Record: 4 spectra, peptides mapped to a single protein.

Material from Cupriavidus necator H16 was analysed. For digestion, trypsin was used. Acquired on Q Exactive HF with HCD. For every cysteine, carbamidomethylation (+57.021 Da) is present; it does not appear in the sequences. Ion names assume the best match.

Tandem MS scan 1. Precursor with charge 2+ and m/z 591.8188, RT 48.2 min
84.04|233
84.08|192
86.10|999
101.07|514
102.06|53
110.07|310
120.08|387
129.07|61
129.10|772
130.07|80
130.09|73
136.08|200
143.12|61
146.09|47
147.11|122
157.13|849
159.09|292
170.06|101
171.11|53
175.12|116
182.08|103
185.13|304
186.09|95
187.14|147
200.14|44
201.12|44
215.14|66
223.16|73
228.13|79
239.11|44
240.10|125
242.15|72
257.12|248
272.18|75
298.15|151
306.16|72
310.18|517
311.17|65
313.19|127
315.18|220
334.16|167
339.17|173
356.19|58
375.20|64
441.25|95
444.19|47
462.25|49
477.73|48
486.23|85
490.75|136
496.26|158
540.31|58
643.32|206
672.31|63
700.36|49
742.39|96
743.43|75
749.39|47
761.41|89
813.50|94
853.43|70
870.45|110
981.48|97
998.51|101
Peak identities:
mz,ion
84.04,imm Q-NH3
84.08,imm K-NH3
86.10,imm L/I
101.07,imm Q
120.08,imm F
136.08,imm Y
157.13,a2
159.09,imm W
182.08,y1
185.13,b2
200.14,QV-CO internal
228.13,QV internal
242.15,LQ internal
257.12,QQ internal
306.16,FW-CO internal
310.18,y2
313.19,b3
315.18,WK internal
334.16,FW internal
356.19,QQV internal
375.20,QVF internal
441.25,b4
462.25,FWK internal
496.26,y3
540.31,b5
643.32,y4
742.39,y5
853.43,y6-NH3
870.45,y6
981.48,y7-NH3
998.51,y7
Best candidate: ALQQVFWKY
Chance of being right: 99%

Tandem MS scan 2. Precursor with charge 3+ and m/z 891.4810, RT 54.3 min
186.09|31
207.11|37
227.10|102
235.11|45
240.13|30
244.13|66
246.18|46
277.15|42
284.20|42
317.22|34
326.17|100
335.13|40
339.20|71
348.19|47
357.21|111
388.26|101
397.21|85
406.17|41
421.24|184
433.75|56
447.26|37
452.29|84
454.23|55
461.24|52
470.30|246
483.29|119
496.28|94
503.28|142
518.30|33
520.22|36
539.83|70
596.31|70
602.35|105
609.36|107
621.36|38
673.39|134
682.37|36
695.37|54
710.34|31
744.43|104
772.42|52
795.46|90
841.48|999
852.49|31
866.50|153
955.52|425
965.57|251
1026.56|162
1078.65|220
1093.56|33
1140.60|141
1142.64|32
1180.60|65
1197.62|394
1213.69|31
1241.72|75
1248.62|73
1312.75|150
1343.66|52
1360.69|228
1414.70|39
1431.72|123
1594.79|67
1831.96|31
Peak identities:
mz,ion
186.09,NA internal
207.11,YA-CO internal
227.10,PE internal
235.11,YA internal
240.13,PAA internal
244.13,DK internal
246.18,y2
277.15,LY internal
284.20,AVL internal
317.22,y3
326.17,PEV internal
335.13,YGN internal
339.20,b3-H2O
348.19,LYA internal
357.21,b3
388.26,y4
397.21,PEVA internal
406.17,AYGN internal
421.24,y9^2
433.75,b8^2
447.26,AVLY internal
452.29,b4-H2O
454.23,PAAVD internal
470.30,b4
483.29,b9^2
496.28,PEVAV internal
503.28,y5
539.83,b10^2
602.35,y6
609.36,PEVAVL internal
621.36,b11^2
673.39,y7
744.43,y8
795.46,b7
841.48,y9
866.50,b8
955.52,y10
965.57,b9
1026.56,y11
1078.65,b10
1093.56,y22-NH3^2
1140.60,y12
1180.60,y13-NH3
1197.62,y13
1241.72,b11
1312.75,b12
1343.66,y14-NH3
1360.69,y14
1414.70,y15-NH3
1431.72,y15
1594.79,y16
1831.96,b17
Best candidate: IDKLPEVAVLYAYGNANPAAVDAAVK
Chance of being right: 99%

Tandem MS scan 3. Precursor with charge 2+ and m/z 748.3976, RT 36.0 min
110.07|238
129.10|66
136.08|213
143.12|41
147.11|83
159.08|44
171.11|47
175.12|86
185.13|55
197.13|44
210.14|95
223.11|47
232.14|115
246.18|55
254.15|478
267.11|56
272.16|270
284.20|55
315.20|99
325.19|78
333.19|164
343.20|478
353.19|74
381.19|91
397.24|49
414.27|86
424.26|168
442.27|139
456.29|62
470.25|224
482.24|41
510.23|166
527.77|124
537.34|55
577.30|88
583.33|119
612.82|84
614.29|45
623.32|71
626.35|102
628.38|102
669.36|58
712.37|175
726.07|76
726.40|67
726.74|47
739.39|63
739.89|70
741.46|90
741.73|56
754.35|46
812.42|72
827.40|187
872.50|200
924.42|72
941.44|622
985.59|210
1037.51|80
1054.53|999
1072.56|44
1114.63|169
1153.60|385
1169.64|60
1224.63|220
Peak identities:
mz,ion
110.07,imm H
143.12,AV-CO internal
159.08,b2
171.11,AV internal
175.12,y1
185.13,LA internal
232.14,y2
254.15,b3-H2O
272.16,b3
284.20,LAV internal
315.20,a4
325.19,b4-H2O
333.19,y3
343.20,b4
414.27,a5
424.26,b5-H2O
442.27,b5
470.25,y4
527.77,y9^2
537.34,b6-H2O
577.30,y10^2
583.33,y5
612.82,y11^2
669.36,y12^2
712.37,y6
739.39,precursor-H2O^2
739.89,precursor-NH3^2
827.40,y7
924.42,y8-NH3
941.44,y8
1037.51,y9-NH3
1054.53,y9
1153.60,y10
1224.63,y11
Best candidate: GTLAVLNDEIHTGR
Chance of being right: 99%

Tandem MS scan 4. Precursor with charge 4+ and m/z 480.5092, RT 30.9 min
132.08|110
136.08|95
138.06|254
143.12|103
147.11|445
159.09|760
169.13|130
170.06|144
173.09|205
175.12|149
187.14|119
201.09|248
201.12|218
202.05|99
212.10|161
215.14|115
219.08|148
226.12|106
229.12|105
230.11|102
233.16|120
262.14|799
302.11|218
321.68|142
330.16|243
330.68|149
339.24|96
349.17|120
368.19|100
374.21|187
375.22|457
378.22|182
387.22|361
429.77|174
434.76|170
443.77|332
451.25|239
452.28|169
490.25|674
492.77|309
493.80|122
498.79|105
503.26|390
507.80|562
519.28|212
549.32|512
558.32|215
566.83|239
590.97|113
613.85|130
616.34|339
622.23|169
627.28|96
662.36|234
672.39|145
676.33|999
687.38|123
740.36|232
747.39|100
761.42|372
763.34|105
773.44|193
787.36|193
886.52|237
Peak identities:
mz,ion
147.11,y1
159.09,imm W
187.14,TL-CO internal
201.12,DI-CO internal
212.10,QT-H2O internal
215.14,TL internal
229.12,DI internal
230.11,QT internal
262.14,y2
302.11,WD internal
330.16,y5-NH3^2
375.22,y3
378.22,b7-H2O^2
387.22,b7^2
434.76,b8-H2O^2
443.77,b8^2
490.25,y4
498.79,b9-H2O^2
507.80,b9^2
549.32,b10-H2O^2
558.32,b10^2
672.39,b6
676.33,y5
773.44,b7
787.36,y6-NH3
886.52,b8
Best candidate: LPARPHTLQTQWDIDK
Chance of being right: 99%

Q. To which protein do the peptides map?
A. Asparaginase (ansA, Q0KAG0).

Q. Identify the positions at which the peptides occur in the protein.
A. GTLAVLNDEIHTGR (194-207), LPARPHTLQTQWDIDK (240-255), IDKLPEVAVLYAYGNANPAAVDAAVK (256-281), ALQQVFWKY (366-374).

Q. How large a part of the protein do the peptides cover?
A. Covered: 65 of 374 residues = 17%.